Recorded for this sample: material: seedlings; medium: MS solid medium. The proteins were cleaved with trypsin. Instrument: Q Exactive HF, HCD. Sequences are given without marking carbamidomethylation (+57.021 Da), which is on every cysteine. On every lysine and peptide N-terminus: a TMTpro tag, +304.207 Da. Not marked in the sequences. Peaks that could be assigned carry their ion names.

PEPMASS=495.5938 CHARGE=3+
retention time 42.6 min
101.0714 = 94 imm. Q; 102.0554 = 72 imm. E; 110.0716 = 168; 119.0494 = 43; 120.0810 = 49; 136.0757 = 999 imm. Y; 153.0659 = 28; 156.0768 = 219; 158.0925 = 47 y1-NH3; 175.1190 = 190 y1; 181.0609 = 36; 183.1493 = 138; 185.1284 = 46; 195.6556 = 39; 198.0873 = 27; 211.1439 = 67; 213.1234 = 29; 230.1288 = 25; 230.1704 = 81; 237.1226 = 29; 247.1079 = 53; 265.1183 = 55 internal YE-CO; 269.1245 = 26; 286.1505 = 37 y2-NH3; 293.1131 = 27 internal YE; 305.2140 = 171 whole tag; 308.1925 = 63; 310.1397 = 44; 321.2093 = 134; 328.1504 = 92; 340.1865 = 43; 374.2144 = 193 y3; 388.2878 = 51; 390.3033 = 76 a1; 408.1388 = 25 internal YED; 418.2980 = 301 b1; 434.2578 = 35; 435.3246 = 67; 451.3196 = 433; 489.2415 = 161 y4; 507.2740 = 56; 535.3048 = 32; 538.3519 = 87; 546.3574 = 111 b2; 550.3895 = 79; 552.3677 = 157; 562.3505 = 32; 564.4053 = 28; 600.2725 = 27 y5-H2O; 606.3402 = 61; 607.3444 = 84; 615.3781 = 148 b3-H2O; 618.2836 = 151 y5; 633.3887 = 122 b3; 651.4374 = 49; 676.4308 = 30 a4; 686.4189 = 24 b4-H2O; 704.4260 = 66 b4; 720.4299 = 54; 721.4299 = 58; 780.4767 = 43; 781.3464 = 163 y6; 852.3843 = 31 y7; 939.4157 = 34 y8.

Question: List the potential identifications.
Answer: LQSAYEDAQR
How sure: confident
Also possible: none found

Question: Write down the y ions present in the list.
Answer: y1, y3, y4, y5, y6, y7 and y8.